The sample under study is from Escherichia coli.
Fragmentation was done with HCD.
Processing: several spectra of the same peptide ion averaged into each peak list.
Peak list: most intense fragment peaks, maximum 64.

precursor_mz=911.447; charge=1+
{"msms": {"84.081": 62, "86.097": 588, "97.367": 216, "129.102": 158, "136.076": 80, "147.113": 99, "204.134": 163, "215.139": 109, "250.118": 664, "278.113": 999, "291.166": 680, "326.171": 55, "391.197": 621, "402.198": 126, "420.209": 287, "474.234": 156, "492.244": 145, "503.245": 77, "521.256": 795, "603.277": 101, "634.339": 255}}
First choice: NYITESGK
Conf.: confident, 99%
PTMs: none
Matched intensity: 96%
Cleavages seen: 6 of 7
Protein: Small ribosomal subunit protein bS18 (rpsR, P0A7T7)
Taxon: Escherichia coli
Peak labels: 84.081 immonium K-17; 86.097 immonium L/I; 129.102 y1-18; 136.076 immonium Y; 147.113 y1; 204.134 y2; 215.139 int(IT); 250.118 a2; 278.113 b2; 291.166 y3; 391.197 b3; 402.198 y4-18; 420.209 y4; 474.234 b4-18; 492.244 b4; 503.245 y5-18; 521.256 y5; 603.277 b5-18; 634.339 y6